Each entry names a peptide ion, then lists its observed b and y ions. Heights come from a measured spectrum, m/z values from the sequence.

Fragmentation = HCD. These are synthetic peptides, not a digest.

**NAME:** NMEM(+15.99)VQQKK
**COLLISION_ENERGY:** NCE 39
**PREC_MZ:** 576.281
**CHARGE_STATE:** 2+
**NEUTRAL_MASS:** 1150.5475
Peak m/z | Int. | Ion
147.113 | 100 | y(1)
246.091 | 62 | b(2)
275.208 | 47 | y(2)
375.133 | 34 | b(3)
403.266 | 28 | y(3)
531.325 | 42 | y(4)
630.393 | 51 | y(5)
777.429 | 50 | y(6)
906.471 | 49 | y(7)

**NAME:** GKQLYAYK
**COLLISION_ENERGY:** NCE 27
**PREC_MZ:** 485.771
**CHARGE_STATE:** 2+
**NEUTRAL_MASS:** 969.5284
Peak m/z | Int. | Ion
147.113 | 39 | y(1)
186.124 | 61 | b(2)
310.176 | 20 | y(2)
314.182 | 17 | b(3)
381.213 | 17 | y(3)
393.213 | 1 | y(6)²⁺
427.266 | 8 | b(4)
457.261 | 12 | y(7)²⁺
544.277 | 33 | y(4)
590.330 | 6 | b(5)
657.361 | 52 | y(5)
661.367 | 10 | b(6)
785.419 | 100 | y(6)

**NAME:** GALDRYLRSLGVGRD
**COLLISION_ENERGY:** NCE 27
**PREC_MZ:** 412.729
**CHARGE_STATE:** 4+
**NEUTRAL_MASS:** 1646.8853
Peak m/z | Int. | Ion
129.066 | 3 | b(2)
134.045 | 1 | y(1)
223.622 | 1 | y(4)²⁺
242.150 | 1 | b(3)
290.146 | 1 | y(2)
347.167 | 5 | y(3)
430.241 | 1 | y(8)²⁺
431.246 | 7 | y(11)³⁺
446.236 | 1 | y(4)
469.588 | 23 | y(12)³⁺
473.267 | 1 | b(8)²⁺
486.783 | 1 | y(9)²⁺
503.257 | 2 | y(5)
507.283 | 100 | y(13)³⁺
513.278 | 1 | b(5)
516.783 | 1 | b(9)²⁺
530.962 | 6 | y(14)³⁺
568.315 | 1 | y(10)²⁺
573.325 | 3 | b(10)²⁺
601.836 | 5 | b(11)²⁺
616.341 | 1 | y(6)
703.373 | 1 | y(7)

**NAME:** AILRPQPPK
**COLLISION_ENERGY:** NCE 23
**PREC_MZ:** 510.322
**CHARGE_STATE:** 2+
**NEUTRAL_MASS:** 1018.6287
Peak m/z | Int. | Ion
147.113 | 18 | y(1)
185.128 | 8 | b(2)
244.166 | 8 | y(2)
340.216 | 17 | b(6)²⁺
341.218 | 71 | y(3)
388.742 | 16 | b(7)²⁺
418.261 | 9 | y(7)²⁺
437.269 | 5 | b(8)²⁺
454.314 | 11 | b(4)
474.803 | 2 | y(8)²⁺
566.330 | 9 | y(5)
679.425 | 100 | b(6)
722.431 | 4 | y(6)
776.478 | 7 | b(7)
835.515 | 14 | y(7)

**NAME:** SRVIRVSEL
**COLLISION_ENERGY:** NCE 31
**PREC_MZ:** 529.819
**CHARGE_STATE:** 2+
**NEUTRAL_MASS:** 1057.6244
Peak m/z | Int. | Ion
132.102 | 31 | y(1)
244.140 | 29 | b(2)
261.145 | 5 | y(2)
306.701 | 39 | b(5)²⁺
343.209 | 6 | b(3)
348.177 | 7 | y(3)
356.235 | 6 | b(6)²⁺
399.751 | 14 | b(7)²⁺
456.293 | 19 | b(4)
464.272 | 85 | b(8)²⁺
486.303 | 11 | y(8)²⁺
603.346 | 28 | y(5)
716.430 | 45 | y(6)
815.499 | 100 | y(7)

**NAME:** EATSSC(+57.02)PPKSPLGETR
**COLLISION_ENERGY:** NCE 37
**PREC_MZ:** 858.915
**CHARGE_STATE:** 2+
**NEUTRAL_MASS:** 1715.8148
Peak m/z | Int. | Ion
175.119 | 11 | y(1)
201.087 | 13 | b(2)
276.167 | 32 | y(2)
302.135 | 9 | b(3)
492.777 | 12 | y(9)²⁺
541.304 | 41 | y(10)²⁺
621.319 | 5 | y(11)²⁺
664.835 | 4 | y(12)²⁺
672.367 | 31 | y(6)
759.400 | 35 | y(7)
887.495 | 8 | y(8)
984.547 | 45 | y(9)
1081.600 | 100 | y(10)
1241.631 | 13 | y(11)
1328.663 | 7 | y(12)
1415.695 | 10 | y(13)

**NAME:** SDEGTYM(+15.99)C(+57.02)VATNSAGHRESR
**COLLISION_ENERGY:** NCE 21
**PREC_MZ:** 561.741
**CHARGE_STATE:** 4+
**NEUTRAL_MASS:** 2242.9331
Peak m/z | Int. | Ion
203.066 | 19 | b(2)
262.151 | 1 | y(2)
332.109 | 7 | b(3)
371.191 | 1 | y(6)²⁺
372.183 | 2 | y(10)³⁺
395.862 | 6 | y(11)³⁺
406.710 | 1 | y(7)²⁺
428.885 | 2 | y(12)³⁺
450.226 | 4 | y(8)²⁺
482.229 | 7 | y(13)³⁺
490.178 | 4 | b(5)
507.247 | 8 | y(9)²⁺
531.240 | 8 | y(14)³⁺
557.771 | 39 | y(10)²⁺
585.595 | 12 | y(15)³⁺
593.290 | 100 | y(11)²⁺
619.277 | 7 | y(16)³⁺
638.284 | 25 | y(17)³⁺
642.824 | 16 | y(12)²⁺
653.241 | 5 | b(6)
681.299 | 32 | y(18)³⁺
719.641 | 3 | y(19)³⁺
722.839 | 22 | y(13)²⁺
796.357 | 3 | y(14)²⁺
800.277 | 3 | b(7)
960.307 | 6 | b(8)
1059.376 | 2 | b(9)